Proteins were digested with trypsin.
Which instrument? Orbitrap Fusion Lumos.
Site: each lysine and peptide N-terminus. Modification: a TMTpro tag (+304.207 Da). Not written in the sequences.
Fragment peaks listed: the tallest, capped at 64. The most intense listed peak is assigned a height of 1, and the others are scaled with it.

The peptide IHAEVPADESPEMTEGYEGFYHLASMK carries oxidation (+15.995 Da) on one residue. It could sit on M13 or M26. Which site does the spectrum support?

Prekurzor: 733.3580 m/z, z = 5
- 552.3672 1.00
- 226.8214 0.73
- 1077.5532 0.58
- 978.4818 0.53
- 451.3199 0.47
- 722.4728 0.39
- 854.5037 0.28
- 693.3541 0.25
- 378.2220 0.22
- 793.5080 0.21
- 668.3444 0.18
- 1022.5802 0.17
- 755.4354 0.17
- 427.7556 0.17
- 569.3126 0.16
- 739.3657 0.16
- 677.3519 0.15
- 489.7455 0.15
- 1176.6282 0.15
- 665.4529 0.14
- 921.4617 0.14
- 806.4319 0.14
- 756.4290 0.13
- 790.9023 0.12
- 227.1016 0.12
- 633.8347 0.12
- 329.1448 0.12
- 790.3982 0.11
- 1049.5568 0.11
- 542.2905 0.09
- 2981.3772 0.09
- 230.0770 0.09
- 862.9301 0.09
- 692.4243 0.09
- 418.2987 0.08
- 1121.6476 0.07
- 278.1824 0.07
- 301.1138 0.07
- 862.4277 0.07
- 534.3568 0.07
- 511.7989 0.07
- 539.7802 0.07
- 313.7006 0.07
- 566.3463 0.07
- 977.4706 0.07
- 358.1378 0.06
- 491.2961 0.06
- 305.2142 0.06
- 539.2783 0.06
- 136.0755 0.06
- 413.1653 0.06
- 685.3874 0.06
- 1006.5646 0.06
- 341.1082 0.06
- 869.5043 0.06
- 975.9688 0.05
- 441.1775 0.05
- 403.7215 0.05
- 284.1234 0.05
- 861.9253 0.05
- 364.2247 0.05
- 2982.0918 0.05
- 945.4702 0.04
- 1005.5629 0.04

The peptide is IHAEVPADESPEMTEGYEGFYHLASM[Oxidation]K; the site is M26. M26, not M13, is consistent with y3 at 685.3874, y4 at 756.4290 and y6 at 1006.5646.

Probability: 99%
Assigned peaks: immonium Y (136.0755), b2²⁺ (278.1824), internal PAD (284.1234), intact tag (305.2142), b3²⁺ (313.7006), b4²⁺ (378.2220), internal PADE (413.1653), b1 (418.2987), b5²⁺ (427.7556), y1 (451.3199), b7²⁺ (511.7989), y2-CH4SO (534.3568), b8²⁺ (569.3126), b9²⁺ (633.8347), b10-H2O²⁺ (668.3444), b10²⁺ (677.3519), y3 (685.3874), y4-CH4SO (692.4243), b4 (755.4354), y4 (756.4290), b12²⁺ (790.3982), b12²⁺ iso1 (790.9023), b5 (854.5037), y12²⁺ (861.9253), y12²⁺ iso1 (862.4277), y12²⁺ iso2 (862.9301), y5 (869.5043), y6 (1006.5646)